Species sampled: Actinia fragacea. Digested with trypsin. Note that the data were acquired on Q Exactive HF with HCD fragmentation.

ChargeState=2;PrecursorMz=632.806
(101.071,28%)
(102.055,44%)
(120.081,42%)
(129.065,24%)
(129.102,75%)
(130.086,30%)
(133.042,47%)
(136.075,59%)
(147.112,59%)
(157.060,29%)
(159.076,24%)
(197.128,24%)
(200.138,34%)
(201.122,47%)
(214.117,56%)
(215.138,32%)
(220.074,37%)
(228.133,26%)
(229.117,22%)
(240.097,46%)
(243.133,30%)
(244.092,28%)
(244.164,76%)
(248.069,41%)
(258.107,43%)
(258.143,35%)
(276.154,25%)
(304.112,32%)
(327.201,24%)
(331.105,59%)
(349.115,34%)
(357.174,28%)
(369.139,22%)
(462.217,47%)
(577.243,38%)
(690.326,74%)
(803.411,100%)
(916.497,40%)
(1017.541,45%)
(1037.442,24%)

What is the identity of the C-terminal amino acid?
It is lysine (K).

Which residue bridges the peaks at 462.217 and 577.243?
Here the gap is 115.026, a match for aspartate (D) with its residue mass of 115.027.

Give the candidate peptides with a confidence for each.
C[+57.0215]STILLDGEEK
Confidence: 99%
Other contenders: -

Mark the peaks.
y1 (147.11), y2 (276.15), y4 (462.22), y5 (577.24), y6 (690.33), y8 (916.50), y9 (1017.54), b2 (248.07), b3 (349.12), y1-H2O (129.10), y1-NH3 (130.09), y2-H2O (258.14), b3-H2O (331.11), a1 (133.04), a2 (220.07), internal TI-H2O (197.13), internal LD-CO (201.12), internal TI (215.14), internal LD (229.12), imm E (102.06)

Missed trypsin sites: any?
Missed cleavages: none.

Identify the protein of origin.
Sodium/potassium-transporting ATPase subunit alpha (LOC116297980, A0A6P8IAD9, Actinia tenebrosa), residues 572 to 582.

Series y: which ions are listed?
y1, y2, y4, y5, y6, y8 and y9.

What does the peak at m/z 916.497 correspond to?
m/z 916.497 is assigned as y8, that is, the last 8 residues (ILLDGEEK), charge 1+.